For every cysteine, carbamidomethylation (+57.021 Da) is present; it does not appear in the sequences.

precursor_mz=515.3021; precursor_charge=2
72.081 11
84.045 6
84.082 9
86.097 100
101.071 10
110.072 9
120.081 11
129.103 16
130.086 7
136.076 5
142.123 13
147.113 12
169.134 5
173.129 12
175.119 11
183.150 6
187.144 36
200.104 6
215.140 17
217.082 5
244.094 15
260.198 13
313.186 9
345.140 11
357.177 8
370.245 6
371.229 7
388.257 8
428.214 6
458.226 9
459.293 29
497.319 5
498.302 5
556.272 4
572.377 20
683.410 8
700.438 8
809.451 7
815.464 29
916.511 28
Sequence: ITDQIAQLK
Estimated probability: 0.99
Mods: none | Molecular formula: C45H80N12O15 | Calculated monoisotopic mass: 1028.5866 Da | Precursor mass error: +2.9 ppm | Share of listed intensity explained: 81% | From protein: Sphingolipid long chain base-responsive protein LSP1 (BJF96_g4324, A0A2J8EMD4) | Protein's organism: Verticillium dahliae | Neutral mass: 1028.590 Da | Order taken from the database: none
Identified fragments: 86.097 [imm L/I], 187.144 [a2], 459.293 [y4], 815.464 [y7], 916.511 [y8], 572.377 [y5], 215.140 [b2], 129.103 [y1-H2O], 244.094 [int(DQ)], 260.198 [y2], 147.113 [y1], 345.140 [int(TDQ)], 101.071 [imm Q], 84.082 [imm K-NH3], 458.226 [b4], 313.186 [int(QIA)], 683.410 [y6-NH3], 357.177 [int(DQI)], 700.438 [y6], 388.257 [y3], 130.086 [y1-NH3], 371.229 [y3-NH3], 200.104 [int(AQ)], 370.245 [y3-H2O], 428.214 [int(DQIA)], 84.045 [imm Q-NH3], 217.082 [int(TD)]

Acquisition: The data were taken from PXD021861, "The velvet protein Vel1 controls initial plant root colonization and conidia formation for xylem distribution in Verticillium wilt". Species sampled: Verticillium dahliae JR2. Conditions of this sample: strain: JR2; material: mycelium; medium: potato dextrose medium; time: 72 h growth; extract: GFP-Trap affinity pull-down. Digested with trypsin. Spectra from Q Exactive HF. Peaks come from MaxQuant's processed lists, in which most multiply charged fragments are given as 1+.